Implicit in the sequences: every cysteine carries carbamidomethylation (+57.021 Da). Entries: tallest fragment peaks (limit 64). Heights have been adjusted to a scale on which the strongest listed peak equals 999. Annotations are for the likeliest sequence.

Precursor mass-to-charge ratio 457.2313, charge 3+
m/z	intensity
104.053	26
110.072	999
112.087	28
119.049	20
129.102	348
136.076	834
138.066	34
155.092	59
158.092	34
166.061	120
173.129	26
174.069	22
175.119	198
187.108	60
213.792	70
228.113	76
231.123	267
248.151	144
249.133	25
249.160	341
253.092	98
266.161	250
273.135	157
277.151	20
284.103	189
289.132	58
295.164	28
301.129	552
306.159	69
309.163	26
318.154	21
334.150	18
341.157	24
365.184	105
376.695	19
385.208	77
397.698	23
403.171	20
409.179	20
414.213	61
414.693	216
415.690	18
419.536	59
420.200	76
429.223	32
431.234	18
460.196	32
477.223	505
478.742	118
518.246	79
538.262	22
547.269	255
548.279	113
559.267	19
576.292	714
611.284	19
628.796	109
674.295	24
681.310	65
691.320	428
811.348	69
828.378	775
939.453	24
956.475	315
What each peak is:
m/z 175.119: y1 +R
m/z 306.159: y2 +M
m/z 420.200: y3 +N
m/z 477.223: y4 +G
m/z 576.292: y5 +V
m/z 691.320: y6 +D
m/z 828.378: y7 +H
m/z 414.693: y7²⁺
m/z 956.475: y8 +K
m/z 478.742: y8²⁺
m/z 547.269: y9²⁺ +H
m/z 365.184: y9³⁺
m/z 628.796: y10²⁺ +Y
m/z 419.536: y10³⁺
m/z 277.151: b2 +IY
m/z 414.213: b3 +H
m/z 397.698: b6²⁺ +KHD
m/z 158.092: y1-NH3
m/z 289.132: y2-NH3
m/z 403.171: y3-NH3
m/z 460.196: y4-NH3
m/z 559.267: y5-NH3
m/z 674.295: y6-NH3
m/z 811.348: y7-NH3
m/z 939.453: y8-NH3
m/z 538.262: y9-H2O²⁺
m/z 249.160: a2
m/z 253.092: int. HD
m/z 266.161: int. HK
m/z 273.135: int. YH-CO
m/z 301.129: int. YH
m/z 429.223: int. YHK
m/z 518.246: int. HKHD
m/z 104.053: immonium M
m/z 110.072: immonium H
m/z 112.087: immonium R-NH3
m/z 136.076: immonium Y
Match: IYHKHDVGNMR
Match probability: 99%
Next best: none in contention
Modifications: none; Calculated monoisotopic mass: 1368.6721 Da; Error: -0.0 ppm; Explained intensity: 80%; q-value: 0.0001; Source protein: Vitellogenin domain-containing protein (DPMN_192633, A0A9D4BFA6); Protein positions: 1179-1189; Taxon: Dreissena polymorpha; Residues whose order the peaks leave open: none

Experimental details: Sample source (organism): Dreissena polymorpha. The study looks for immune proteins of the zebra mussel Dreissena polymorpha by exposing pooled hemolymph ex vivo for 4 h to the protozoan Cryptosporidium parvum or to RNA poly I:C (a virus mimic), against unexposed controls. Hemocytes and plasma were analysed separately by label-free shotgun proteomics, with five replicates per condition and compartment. The protease used was trypsin. Mass spectrometer used: Q Exactive HF.